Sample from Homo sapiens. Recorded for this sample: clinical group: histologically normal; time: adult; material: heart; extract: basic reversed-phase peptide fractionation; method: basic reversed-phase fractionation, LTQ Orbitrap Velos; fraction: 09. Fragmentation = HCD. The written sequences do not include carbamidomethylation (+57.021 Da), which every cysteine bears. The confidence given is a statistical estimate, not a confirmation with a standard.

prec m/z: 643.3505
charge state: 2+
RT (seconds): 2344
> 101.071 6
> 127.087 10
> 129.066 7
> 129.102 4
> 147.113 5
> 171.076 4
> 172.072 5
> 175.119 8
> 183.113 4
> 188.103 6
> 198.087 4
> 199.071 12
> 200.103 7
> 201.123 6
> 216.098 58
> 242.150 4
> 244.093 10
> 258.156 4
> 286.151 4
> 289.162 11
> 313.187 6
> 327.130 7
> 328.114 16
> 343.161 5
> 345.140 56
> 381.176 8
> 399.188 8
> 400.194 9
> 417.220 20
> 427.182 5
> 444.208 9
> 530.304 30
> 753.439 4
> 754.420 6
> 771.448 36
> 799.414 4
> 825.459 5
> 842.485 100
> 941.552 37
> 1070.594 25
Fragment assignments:
imm Q	101.071
y(1)	175.119
a(2)	188.103
b(2)-H2O	198.087
b(2)-NH3	199.071
int AQ	200.103
b(2)	216.098
int QL	242.150
int NE	244.093
y(3)	289.162
int AQL	313.187
b(3)-H2O	327.130
b(3)-NH3	328.114
int NEV	343.161
b(3)	345.140
y(4)-NH3	400.194
y(4)	417.220
b(4)-NH3	427.182
b(4)	444.208
y(5)	530.304
y(7)-NH3	754.420
y(7)	771.448
y(8)-NH3	825.459
y(8)	842.485
y(9)	941.552
y(10)	1070.594
Candidates, best first:
* TNEVAQLIQGGR	firm
Modifications: none
Calculated monoisotopic mass: 1284.6786 Da
Precursor mass error: +6.1 ppm
Bonds covered: 8 of 11
Organism: Homo sapiens
Observed mass: 1284.686 Da